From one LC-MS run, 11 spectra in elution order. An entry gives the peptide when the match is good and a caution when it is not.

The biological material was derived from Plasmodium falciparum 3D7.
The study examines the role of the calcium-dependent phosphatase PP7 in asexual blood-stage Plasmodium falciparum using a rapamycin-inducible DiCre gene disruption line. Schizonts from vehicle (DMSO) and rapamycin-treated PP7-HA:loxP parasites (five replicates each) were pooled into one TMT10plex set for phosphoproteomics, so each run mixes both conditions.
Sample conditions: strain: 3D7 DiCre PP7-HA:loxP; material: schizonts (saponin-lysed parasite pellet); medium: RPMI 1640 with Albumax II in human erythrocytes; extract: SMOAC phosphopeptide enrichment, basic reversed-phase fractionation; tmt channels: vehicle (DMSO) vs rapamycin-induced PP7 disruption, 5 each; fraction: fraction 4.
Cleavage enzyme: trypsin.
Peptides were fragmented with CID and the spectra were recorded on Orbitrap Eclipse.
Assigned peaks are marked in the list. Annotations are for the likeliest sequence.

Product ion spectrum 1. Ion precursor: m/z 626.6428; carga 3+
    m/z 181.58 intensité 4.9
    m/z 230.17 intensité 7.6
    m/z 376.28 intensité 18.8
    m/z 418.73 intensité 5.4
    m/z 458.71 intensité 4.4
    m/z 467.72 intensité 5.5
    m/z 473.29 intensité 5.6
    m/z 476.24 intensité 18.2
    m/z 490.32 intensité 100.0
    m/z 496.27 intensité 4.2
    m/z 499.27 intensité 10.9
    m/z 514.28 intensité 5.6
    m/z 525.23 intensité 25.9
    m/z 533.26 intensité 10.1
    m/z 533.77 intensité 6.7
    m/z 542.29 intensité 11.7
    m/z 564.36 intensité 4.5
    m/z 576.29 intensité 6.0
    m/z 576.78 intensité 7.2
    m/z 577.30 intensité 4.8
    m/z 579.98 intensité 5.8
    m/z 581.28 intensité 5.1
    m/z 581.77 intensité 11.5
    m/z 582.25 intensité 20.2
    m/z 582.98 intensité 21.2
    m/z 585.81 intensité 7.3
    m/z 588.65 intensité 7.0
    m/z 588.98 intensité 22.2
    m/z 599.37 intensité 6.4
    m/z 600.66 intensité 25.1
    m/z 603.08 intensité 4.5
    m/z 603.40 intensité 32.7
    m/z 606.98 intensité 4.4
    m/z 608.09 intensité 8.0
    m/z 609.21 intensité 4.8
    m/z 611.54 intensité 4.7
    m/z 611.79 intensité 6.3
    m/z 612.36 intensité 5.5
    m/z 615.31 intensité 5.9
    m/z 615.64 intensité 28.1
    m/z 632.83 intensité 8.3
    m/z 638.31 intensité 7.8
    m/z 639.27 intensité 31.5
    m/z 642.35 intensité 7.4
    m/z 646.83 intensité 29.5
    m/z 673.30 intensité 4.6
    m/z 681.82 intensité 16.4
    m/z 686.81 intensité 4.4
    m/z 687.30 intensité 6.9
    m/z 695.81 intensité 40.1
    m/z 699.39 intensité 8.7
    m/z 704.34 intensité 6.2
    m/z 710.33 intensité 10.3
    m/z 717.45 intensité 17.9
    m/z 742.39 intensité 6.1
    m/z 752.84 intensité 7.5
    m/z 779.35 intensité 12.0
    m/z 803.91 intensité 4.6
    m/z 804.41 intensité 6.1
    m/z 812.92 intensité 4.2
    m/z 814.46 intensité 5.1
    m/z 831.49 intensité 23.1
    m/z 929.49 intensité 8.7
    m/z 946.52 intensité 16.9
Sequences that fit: none found

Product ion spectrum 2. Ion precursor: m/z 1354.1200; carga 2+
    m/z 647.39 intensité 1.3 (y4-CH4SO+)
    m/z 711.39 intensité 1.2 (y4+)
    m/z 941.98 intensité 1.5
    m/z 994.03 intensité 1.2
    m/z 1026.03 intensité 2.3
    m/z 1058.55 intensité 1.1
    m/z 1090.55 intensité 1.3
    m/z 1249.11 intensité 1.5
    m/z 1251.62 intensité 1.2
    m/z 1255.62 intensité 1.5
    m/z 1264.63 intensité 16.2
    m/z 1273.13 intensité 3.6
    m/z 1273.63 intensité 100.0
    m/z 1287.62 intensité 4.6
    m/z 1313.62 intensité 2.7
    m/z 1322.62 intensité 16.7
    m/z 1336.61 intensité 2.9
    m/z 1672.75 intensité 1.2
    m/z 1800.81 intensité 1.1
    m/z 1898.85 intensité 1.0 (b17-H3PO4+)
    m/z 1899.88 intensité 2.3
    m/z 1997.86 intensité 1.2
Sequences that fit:
- [Acetyl]-ASTEEVSQERSENS[Phospho]IQVSM[Oxidation]TK[TMT6plex]	0.20
- [Acetyl]-ASTEEVSQERS[Phospho]ENSIQVSM[Oxidation]TK[TMT6plex]	0.15
- [Acetyl]-ASTEEVS[Phospho]QERSENSIQVSM[Oxidation]TK[TMT6plex]	0.10
- [Acetyl]-AS[Phospho]TEEVSQERSENSIQVSM[Oxidation]TK[TMT6plex]	0.05
These differ only in where the modification sits.

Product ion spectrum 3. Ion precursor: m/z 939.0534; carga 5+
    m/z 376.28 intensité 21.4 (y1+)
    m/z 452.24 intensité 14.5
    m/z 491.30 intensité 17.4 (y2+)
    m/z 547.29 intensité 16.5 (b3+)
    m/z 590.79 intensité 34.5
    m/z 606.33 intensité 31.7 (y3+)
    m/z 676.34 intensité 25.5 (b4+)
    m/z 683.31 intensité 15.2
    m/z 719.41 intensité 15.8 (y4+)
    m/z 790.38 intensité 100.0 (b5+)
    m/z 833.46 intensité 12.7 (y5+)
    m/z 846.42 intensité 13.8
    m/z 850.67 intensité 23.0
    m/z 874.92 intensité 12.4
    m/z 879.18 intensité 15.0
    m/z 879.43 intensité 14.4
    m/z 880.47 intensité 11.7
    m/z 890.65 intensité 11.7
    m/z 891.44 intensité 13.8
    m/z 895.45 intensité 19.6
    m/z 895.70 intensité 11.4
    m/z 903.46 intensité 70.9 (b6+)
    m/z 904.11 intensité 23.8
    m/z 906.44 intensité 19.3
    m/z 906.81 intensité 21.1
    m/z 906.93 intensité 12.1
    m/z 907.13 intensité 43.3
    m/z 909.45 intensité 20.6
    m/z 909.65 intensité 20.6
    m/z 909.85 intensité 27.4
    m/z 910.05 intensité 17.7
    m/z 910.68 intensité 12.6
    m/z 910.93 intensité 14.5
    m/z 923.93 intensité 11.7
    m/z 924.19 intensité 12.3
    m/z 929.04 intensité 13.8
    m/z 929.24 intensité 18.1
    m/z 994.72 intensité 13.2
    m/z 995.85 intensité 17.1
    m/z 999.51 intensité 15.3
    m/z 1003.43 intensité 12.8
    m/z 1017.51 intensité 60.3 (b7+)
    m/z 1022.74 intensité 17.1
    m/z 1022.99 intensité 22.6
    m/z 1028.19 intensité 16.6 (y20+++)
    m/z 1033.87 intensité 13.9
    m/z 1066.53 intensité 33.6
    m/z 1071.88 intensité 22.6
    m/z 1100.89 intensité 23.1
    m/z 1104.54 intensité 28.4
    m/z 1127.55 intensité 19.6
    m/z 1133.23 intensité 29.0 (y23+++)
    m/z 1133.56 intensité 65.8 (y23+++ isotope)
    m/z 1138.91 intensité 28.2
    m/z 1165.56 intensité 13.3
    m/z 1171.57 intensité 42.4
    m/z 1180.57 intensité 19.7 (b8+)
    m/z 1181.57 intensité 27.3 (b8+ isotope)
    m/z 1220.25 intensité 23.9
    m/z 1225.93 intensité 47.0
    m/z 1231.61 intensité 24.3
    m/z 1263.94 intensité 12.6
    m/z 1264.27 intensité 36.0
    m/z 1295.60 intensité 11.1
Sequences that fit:
- [TMT6plex]-TSEENINYNSNNS[Phospho]NENSVQDK[TMT6plex]K[TMT6plex]SVEEHNIDDK[TMT6plex]	0.25
- [TMT6plex]-TSEENINYNSNNSNENS[Phospho]VQDK[TMT6plex]K[TMT6plex]SVEEHNIDDK[TMT6plex]	0.25
- [TMT6plex]-TSEENINYNS[Phospho]NNSNENSVQDK[TMT6plex]K[TMT6plex]SVEEHNIDDK[TMT6plex]	0.25
- [TMT6plex]-TSEENINYNSNNSNENSVQDK[TMT6plex]K[TMT6plex]S[Phospho]VEEHNIDDK[TMT6plex]	0.20
These differ only in where the modification sits.

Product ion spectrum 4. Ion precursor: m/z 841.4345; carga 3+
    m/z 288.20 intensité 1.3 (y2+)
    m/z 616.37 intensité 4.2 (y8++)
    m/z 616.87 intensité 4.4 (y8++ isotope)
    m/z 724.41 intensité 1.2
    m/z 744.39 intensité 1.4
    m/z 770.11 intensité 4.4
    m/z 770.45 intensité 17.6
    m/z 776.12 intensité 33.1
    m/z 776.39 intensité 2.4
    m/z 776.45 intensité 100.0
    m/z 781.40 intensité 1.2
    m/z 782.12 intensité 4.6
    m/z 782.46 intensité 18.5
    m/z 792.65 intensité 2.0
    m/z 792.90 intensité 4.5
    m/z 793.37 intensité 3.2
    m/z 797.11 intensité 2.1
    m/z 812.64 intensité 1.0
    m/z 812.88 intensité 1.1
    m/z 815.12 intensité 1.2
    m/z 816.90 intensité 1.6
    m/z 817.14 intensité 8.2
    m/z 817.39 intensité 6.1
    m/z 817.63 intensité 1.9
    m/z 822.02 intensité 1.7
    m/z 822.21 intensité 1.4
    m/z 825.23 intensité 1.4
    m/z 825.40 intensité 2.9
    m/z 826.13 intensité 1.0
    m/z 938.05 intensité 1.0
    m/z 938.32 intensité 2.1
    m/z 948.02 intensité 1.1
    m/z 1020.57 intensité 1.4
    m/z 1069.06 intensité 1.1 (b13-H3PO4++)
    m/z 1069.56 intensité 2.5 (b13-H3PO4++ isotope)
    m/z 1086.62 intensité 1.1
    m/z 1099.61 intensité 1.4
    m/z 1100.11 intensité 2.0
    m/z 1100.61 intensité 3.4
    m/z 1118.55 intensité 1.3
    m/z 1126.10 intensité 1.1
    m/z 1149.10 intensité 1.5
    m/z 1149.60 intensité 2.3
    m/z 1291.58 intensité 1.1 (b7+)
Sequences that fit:
- [TMT6plex]-PGS[Phospho]TK[TMT6plex]S[Phospho]DTK[TMT6plex]LENEIR	0.35
- [TMT6plex]-PGS[Phospho]T[Phospho]K[TMT6plex]SDTK[TMT6plex]LENEIR	0.15
- [TMT6plex]-PGST[Phospho]K[TMT6plex]S[Phospho]DTK[TMT6plex]LENEIR	0.10
These differ only in where the modification sits.

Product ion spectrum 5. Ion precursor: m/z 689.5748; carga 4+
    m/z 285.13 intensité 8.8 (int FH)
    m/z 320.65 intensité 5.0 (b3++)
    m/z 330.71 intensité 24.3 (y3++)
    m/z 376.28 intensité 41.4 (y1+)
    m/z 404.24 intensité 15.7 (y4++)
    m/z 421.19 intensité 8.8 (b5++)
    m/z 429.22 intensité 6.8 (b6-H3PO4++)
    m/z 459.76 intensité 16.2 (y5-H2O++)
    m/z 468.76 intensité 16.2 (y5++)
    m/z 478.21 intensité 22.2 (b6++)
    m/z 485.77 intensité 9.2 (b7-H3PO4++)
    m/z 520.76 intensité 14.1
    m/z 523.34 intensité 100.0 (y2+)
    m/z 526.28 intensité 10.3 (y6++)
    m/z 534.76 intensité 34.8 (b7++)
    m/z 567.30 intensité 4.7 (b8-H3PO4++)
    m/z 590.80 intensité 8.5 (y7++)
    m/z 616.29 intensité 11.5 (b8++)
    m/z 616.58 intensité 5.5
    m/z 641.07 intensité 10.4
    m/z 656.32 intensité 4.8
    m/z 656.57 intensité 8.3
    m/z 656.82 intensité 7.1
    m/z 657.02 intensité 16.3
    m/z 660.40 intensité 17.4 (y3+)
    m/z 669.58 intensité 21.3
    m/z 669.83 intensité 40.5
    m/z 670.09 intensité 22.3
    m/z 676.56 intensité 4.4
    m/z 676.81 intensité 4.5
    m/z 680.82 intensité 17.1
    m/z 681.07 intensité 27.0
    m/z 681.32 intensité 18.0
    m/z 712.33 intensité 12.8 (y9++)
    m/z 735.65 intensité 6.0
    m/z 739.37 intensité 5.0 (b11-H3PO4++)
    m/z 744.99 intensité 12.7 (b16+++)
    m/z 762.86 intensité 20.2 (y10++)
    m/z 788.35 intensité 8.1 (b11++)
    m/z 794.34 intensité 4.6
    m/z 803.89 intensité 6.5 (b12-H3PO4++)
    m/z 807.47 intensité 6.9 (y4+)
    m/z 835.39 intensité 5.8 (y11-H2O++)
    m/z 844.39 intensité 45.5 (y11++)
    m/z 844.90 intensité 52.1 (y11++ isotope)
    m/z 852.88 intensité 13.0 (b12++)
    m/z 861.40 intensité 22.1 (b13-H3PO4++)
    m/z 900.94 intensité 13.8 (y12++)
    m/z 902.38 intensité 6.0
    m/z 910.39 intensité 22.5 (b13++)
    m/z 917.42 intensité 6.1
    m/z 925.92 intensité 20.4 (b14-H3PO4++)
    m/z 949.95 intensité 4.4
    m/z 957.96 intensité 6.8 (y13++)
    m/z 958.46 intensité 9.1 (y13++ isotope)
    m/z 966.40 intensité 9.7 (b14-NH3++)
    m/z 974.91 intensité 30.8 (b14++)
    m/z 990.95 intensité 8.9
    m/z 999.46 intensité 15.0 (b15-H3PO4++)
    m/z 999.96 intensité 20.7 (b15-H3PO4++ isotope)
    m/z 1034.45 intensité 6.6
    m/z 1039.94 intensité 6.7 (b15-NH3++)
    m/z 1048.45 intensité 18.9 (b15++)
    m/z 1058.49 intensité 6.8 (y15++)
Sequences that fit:
- [TMT6plex]-S[Phospho]RSSNNIYTNEEDEFHFK[TMT6plex]	0.55
- [TMT6plex]-SRS[Phospho]SNNIYTNEEDEFHFK[TMT6plex]	0.30
- [TMT6plex]-SRSS[Phospho]NNIYTNEEDEFHFK[TMT6plex]	0.10
These differ only in where the modification sits.

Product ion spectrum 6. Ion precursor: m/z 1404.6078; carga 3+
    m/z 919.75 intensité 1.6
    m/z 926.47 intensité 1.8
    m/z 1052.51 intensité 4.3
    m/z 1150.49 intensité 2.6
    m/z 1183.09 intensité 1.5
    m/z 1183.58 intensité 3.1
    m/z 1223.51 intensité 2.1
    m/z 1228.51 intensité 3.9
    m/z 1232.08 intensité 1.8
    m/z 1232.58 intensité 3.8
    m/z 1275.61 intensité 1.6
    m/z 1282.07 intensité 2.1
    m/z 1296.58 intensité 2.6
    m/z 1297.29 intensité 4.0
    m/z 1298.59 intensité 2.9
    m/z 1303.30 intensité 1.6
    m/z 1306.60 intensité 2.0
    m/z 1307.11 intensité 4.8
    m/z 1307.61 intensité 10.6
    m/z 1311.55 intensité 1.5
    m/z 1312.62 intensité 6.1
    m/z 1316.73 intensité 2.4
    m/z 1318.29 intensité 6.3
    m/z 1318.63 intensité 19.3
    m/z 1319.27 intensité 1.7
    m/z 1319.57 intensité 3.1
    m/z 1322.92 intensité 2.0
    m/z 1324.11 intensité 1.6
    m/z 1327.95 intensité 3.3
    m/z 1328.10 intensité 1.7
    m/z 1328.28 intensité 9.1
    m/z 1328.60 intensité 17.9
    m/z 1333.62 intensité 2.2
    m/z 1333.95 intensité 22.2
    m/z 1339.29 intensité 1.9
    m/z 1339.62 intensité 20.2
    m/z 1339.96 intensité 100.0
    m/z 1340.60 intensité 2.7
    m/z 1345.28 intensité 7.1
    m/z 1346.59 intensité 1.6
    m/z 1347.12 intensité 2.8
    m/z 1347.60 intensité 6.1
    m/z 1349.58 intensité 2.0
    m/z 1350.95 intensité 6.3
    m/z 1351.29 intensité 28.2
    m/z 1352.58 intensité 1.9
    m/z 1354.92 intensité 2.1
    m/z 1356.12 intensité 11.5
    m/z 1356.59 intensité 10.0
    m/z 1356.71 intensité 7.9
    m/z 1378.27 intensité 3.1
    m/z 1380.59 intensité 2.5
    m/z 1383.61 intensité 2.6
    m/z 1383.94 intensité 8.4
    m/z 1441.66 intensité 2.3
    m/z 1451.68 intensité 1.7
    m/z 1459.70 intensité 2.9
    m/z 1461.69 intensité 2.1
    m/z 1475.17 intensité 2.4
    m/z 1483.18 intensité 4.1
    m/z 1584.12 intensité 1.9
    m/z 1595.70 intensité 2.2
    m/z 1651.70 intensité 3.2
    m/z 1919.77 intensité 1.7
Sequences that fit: no peptide assigned

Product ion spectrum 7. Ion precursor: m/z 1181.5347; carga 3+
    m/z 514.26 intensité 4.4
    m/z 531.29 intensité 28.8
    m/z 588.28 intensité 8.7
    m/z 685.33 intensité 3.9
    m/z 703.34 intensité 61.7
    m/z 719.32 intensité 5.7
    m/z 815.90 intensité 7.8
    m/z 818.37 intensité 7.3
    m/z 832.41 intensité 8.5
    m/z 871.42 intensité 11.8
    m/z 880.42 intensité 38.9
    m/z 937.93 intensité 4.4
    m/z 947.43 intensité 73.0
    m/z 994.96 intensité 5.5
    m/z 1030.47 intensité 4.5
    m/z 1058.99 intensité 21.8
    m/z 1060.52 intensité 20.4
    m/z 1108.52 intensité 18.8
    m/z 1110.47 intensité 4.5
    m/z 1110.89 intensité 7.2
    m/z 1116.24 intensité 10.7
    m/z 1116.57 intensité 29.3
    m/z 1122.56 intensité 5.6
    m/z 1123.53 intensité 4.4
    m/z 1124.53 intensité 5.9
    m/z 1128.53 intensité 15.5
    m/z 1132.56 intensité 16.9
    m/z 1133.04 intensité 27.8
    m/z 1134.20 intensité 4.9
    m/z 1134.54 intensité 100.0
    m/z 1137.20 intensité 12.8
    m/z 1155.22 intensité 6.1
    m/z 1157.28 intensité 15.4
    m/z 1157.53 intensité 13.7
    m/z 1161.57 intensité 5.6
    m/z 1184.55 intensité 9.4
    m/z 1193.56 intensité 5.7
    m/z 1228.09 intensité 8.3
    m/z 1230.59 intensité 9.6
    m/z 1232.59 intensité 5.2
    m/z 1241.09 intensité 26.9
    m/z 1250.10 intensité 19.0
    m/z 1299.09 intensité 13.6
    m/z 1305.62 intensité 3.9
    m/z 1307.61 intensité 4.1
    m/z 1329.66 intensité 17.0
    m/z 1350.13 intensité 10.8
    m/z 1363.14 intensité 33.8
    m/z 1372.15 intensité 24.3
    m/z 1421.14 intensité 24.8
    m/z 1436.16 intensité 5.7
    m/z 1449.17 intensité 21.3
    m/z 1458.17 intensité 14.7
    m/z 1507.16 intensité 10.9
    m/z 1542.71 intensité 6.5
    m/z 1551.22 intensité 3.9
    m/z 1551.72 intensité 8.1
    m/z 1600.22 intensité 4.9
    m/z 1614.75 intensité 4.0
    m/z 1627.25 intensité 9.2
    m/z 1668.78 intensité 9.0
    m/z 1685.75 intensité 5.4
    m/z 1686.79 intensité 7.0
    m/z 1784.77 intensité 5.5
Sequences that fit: unknown

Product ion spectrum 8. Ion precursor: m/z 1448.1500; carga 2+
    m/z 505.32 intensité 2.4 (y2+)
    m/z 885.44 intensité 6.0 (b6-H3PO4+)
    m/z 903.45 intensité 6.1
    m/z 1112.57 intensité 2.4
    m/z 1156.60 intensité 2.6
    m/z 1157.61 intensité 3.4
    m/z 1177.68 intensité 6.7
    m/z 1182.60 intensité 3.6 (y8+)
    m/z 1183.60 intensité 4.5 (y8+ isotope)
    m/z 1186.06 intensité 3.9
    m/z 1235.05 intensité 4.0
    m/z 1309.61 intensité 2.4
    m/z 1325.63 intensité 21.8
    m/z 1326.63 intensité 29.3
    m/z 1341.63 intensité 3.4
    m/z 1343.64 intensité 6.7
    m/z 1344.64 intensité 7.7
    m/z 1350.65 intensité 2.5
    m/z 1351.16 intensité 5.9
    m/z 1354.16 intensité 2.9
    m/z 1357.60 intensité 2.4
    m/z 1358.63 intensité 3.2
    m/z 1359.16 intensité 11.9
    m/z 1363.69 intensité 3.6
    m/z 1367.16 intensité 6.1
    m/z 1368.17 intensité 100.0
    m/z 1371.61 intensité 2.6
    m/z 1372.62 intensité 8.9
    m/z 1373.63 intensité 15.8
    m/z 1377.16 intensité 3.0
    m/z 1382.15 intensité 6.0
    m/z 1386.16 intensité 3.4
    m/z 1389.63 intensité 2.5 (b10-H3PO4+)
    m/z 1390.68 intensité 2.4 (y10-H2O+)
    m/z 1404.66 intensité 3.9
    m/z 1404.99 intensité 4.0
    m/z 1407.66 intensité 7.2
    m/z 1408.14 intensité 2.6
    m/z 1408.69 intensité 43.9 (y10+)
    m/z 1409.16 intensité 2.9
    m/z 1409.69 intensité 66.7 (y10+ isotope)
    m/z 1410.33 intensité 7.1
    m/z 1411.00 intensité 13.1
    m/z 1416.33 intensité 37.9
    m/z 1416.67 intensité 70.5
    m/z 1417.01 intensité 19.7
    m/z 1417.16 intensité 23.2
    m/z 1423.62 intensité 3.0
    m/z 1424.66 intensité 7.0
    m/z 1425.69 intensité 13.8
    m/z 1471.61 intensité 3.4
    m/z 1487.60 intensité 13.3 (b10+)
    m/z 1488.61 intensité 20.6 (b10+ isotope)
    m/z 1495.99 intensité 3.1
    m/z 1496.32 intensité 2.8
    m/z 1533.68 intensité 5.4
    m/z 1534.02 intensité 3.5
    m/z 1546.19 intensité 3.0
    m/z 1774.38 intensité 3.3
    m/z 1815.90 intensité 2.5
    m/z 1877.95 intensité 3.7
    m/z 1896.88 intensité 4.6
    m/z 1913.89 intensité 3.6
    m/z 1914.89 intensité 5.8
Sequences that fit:
- [TMT6plex]-S[Phospho]NSRNDEM[Oxidation]LDPEASFWGEEK[TMT6plex]	0.40
- [TMT6plex]-SNS[Phospho]RNDEM[Oxidation]LDPEASFWGEEK[TMT6plex]	0.20
These differ only in where the modification sits.

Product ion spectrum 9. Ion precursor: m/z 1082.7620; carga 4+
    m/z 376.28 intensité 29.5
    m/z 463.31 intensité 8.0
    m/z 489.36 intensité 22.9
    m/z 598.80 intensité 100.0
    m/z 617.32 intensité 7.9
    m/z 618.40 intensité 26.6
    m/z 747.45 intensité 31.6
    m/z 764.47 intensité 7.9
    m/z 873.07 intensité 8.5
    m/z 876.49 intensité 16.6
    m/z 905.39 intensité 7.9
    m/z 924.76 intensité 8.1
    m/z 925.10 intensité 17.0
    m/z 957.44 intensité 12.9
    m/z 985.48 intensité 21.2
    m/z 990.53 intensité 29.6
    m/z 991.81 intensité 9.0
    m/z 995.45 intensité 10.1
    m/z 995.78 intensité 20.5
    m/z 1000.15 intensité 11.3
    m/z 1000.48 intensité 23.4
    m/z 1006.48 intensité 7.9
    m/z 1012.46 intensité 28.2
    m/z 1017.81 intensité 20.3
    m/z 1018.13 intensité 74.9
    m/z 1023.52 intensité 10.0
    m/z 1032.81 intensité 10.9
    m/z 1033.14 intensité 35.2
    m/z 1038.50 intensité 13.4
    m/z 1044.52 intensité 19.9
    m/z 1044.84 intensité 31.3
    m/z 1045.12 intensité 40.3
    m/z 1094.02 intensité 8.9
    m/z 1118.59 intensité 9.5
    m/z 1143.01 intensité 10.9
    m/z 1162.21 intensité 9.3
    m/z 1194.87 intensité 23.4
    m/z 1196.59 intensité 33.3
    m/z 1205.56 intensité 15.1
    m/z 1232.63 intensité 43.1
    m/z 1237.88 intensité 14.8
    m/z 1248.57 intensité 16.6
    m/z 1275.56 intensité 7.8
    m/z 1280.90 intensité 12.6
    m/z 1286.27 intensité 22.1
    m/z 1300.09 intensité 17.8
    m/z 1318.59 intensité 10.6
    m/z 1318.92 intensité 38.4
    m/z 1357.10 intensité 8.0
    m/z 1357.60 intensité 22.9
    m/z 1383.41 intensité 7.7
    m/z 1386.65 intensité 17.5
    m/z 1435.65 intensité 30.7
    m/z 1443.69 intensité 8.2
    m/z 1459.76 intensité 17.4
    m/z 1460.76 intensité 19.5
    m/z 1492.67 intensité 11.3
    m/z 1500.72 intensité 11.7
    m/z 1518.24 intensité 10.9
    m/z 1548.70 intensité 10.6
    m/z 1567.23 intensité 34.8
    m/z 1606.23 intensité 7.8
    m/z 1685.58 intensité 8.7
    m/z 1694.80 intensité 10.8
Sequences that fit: no peptide assigned

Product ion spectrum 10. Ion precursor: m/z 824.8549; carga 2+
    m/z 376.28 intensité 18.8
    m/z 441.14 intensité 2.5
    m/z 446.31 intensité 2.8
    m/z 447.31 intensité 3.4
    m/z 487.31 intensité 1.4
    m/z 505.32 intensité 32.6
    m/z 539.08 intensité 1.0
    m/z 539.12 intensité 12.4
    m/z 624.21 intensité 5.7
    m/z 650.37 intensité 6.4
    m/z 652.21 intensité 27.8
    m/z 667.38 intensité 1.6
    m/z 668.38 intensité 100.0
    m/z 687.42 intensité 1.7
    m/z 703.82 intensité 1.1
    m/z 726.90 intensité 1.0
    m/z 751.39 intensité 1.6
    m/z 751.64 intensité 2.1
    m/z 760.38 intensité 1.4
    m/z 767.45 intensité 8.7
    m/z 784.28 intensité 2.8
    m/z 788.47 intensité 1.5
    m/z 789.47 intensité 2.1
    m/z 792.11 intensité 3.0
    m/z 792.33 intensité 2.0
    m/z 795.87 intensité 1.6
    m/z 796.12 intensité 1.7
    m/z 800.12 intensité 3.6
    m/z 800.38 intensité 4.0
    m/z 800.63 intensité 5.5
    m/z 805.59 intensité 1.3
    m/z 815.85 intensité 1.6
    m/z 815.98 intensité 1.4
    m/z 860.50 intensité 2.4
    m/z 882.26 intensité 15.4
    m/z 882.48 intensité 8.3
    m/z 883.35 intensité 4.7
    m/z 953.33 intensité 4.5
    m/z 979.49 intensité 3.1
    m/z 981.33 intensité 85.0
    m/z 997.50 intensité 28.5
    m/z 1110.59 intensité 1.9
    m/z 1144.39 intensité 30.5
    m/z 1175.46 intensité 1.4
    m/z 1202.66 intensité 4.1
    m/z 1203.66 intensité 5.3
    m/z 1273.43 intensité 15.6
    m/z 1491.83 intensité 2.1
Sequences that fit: unassigned

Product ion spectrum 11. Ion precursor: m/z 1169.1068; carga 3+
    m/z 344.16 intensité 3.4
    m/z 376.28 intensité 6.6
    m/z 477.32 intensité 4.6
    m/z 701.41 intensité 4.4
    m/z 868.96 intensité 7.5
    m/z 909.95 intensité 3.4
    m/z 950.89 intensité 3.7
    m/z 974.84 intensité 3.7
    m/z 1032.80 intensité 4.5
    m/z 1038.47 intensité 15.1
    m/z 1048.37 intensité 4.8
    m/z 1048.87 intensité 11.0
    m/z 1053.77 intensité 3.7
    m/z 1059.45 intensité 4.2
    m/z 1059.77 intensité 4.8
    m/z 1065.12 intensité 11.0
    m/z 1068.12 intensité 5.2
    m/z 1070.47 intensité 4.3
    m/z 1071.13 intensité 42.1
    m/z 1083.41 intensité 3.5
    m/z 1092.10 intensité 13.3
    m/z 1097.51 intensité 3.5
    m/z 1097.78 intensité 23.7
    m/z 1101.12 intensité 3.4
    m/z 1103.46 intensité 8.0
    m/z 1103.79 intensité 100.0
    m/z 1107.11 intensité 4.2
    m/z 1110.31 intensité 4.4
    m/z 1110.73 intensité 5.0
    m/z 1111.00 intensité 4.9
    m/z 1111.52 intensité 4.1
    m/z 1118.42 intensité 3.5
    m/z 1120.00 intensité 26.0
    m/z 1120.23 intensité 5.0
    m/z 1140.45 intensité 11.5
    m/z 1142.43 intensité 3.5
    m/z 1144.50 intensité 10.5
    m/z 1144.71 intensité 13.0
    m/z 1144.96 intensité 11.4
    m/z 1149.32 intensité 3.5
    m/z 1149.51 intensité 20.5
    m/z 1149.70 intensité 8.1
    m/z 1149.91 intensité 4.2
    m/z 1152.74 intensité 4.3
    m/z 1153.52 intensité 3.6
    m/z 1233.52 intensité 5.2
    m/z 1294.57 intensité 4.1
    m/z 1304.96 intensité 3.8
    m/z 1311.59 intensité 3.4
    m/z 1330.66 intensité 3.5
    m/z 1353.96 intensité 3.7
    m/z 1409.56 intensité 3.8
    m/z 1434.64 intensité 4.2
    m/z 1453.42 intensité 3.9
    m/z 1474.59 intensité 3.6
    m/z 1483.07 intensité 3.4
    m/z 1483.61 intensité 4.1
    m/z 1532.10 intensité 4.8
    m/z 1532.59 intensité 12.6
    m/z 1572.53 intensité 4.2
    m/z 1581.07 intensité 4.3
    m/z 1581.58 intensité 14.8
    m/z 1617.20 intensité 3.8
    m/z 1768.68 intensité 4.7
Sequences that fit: no reliable match